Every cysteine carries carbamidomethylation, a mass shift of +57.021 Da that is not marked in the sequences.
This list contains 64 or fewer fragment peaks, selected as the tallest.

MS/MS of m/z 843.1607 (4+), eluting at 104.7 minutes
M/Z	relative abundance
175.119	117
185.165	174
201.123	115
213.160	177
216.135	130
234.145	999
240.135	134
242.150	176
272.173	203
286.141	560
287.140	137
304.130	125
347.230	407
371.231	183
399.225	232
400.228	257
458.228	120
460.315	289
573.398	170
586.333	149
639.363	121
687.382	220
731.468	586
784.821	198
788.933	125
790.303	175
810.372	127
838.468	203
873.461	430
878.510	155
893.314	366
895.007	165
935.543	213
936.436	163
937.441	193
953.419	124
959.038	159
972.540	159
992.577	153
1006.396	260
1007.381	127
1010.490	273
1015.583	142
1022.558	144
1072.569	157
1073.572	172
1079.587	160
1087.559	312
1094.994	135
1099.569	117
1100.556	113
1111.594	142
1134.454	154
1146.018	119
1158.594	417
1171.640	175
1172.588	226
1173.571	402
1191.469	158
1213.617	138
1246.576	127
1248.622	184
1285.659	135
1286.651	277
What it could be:
1. ESEQCECLQGFQIAHSLGGGTGSGM[Oxidation]GTLLISK selected as M+1 - 85%
Elemental formula: C139H226N40O51S3
Backbone bonds with an ion: 8 of 31
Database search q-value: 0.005
Order not fixed by the main ion series: E1-T21, S23-G24, G26-T27, S31-K32
Assigned peaks: y2 = 234.145, y3 = 347.230, y4 = 460.315, y5 = 573.398, y7 = 731.468, y8 = 878.510, y10 = 1022.558, y11 = 1079.587, y2-18 = 216.135, y11-64 = 1015.583, y24-17^2+ = 1158.594

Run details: Proteins were proteolysed with trypsin. Measurements were performed with Q Exactive as the instrument.